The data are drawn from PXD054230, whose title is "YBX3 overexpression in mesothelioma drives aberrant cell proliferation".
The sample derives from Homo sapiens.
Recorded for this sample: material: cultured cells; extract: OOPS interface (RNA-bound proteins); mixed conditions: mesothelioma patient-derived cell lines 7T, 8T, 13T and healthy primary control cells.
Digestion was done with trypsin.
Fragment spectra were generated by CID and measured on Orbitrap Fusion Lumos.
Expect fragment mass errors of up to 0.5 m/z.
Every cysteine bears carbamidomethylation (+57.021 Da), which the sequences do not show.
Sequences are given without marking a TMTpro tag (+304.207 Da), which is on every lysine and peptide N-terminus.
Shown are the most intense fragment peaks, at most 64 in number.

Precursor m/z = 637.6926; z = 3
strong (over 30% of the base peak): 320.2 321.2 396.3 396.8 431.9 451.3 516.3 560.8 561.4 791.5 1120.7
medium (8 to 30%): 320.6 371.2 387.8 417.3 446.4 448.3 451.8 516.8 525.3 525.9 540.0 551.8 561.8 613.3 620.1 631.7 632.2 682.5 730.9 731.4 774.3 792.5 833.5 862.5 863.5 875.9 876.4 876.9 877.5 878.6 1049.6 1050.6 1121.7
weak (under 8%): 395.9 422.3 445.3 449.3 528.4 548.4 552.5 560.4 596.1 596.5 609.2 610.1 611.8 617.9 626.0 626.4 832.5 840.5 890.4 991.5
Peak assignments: 396.3 y4^2 | 417.3 b6^2 | 431.9 y5^2 | 451.3 y1 | 516.3 b8-H2O^2 | 525.3 b8^2 | 540.0 y7^2 | 551.8 b9-H2O^2 | 560.8 b9^2 | 596.5 y8^2 | 631.7 precursor-H2O^3 | 730.9 b12^2 | 791.5 y4 | 792.5 y4 isotope | 833.5 b6 | 862.5 y5 | 863.5 y5 isotope | 991.5 y6 | 1049.6 b8 | 1050.6 b8 isotope | 1120.7 b9 | 1121.7 b9 isotope
ID: TSGGLLSEAPNEK
Conf.: 0.99
Mods: only the fixed ones; Formula: C70[13C]14H141N17[15N]4O28; Monoisotopic mass: 1910.0606 Da; Precursor mass error: -2.4 ppm; Matched intensity: 54%; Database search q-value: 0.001; Taxon: Homo sapiens; Neutral mass: 1910.056 Da; Order not shown by the fragments: T1-L5, P10-E12